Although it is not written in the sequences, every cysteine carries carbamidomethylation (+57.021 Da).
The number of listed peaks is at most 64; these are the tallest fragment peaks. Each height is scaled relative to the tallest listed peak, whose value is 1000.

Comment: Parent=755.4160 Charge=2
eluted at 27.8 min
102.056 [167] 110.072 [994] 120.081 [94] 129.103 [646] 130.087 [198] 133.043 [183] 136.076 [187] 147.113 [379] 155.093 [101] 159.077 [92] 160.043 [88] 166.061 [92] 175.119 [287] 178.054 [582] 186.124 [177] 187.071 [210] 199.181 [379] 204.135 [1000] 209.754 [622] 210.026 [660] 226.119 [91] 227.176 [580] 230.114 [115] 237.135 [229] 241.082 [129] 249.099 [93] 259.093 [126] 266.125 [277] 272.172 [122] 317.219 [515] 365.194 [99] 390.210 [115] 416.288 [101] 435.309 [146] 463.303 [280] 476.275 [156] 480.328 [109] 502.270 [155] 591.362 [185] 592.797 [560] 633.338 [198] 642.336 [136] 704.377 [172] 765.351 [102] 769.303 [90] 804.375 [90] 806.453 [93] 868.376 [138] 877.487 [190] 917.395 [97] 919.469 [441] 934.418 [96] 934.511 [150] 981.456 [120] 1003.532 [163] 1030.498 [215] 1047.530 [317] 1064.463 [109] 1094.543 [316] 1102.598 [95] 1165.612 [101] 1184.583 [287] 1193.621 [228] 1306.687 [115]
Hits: {"LLVHQSQAGCVIGK": 0.99}
Modified residues: only the fixed ones; Formula: C65H112N20O19S; Theoretical neutral mass: 1508.8133 Da; Error: +2.7 ppm; Intensity explained: 64%; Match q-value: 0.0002; Measured neutral mass: 1508.817 Da
Interpreted peaks:
147.11 → y1
204.14 → y2
317.22 → y3
416.29 → y4
633.34 → y6
704.38 → y7
919.47 → y9
1047.53 → y10
1184.58 → y11
592.80 → y11++
642.34 → y12++
227.18 → b2
463.30 → b4
591.36 → b5
806.45 → b7
877.49 → b8
934.51 → b9
1094.54 → b10
1193.62 → b11
1306.69 → b12
129.10 → y1-H2O
130.09 → y1-NH3
186.12 → y2-H2O
1030.50 → y10-NH3
199.18 → a2
435.31 → a4
1165.61 → a11
237.14 → int VH
266.13 → int HQ
365.19 → int VHQ
110.07 → Imm-H
133.04 → Imm-C(cam)

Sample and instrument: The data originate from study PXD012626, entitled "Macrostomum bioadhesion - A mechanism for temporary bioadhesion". The sample was prepared from Macrostomum lignano. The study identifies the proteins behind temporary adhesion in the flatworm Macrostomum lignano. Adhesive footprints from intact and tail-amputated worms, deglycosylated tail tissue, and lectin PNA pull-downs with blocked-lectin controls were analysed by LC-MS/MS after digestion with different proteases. Sample details: strain: DV1; material: tail tissue; extract: deglycosylated. Digestion was done with trypsin. The mass spectrometer used was Q Exactive, with HCD as the fragmentation method.